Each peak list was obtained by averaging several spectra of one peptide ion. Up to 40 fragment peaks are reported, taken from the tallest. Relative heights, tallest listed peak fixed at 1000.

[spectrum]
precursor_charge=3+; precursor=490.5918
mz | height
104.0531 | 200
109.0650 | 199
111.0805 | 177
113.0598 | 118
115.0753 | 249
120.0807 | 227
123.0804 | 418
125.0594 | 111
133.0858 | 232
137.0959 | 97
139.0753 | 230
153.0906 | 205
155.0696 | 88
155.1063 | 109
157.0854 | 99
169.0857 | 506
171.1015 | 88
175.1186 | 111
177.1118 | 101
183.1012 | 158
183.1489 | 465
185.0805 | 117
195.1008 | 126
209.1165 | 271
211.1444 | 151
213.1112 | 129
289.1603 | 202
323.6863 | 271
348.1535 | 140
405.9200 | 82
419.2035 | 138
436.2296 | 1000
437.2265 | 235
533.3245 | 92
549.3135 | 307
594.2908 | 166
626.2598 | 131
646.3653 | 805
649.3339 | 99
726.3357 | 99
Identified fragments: 104.0531 Imm-M, 120.0807 Imm-F, 175.1186 y1, 289.1603 y3, 323.6863 y6²⁺, 348.1535 int(PYS), 419.2035 y4-NH3, 436.2296 y4, 437.2265 y4 M+1, 549.3135 y5, 594.2908 b5, 626.2598 int(PYSFM), 646.3653 y6
Putative peptide: VPYSFMVPIFGGR 0.99
Calculated monoisotopic mass: 1468.7537 Da
Cleavages seen: 6 of 12
Residues whose order the peaks leave open: V1-F5, M6-V7

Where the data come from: Sample source (organism): Escherichia coli. Fragment ions were generated by HCD.